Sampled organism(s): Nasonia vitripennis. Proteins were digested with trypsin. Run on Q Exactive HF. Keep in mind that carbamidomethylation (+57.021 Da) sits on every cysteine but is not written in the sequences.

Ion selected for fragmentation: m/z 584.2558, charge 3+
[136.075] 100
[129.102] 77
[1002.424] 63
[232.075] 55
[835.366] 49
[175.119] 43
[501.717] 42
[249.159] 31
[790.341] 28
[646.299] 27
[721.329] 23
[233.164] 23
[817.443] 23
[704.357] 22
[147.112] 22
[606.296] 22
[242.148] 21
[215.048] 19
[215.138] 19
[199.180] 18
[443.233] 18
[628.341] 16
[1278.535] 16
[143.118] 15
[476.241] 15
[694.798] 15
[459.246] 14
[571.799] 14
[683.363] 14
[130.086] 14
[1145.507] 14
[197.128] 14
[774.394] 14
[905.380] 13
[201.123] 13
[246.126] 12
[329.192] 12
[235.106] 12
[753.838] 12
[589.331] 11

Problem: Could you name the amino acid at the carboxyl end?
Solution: Arginine [R].

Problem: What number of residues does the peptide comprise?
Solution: It contains 14 residues.

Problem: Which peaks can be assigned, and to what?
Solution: y(1) at 175.12, b(2) at 232.08, y(3) at 459.25, y(8)^2 at 501.72, y(11)-H2O^2 at 694.80, y(6) at 790.34, y(7) at 905.38, y(8) at 1002.42, y(10) at 1278.54

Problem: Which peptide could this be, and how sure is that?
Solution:
1. ACIQFEPDSEDFHR (prob. 0.99)

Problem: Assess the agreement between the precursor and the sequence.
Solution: Theory gives m/z 584.2545; the error is then +2.2 ppm.

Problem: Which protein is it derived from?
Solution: 28S ribosomal protein S22, mitochondrial (A0A7M7R175), residues 203 to 216.

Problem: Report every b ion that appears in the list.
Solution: b2.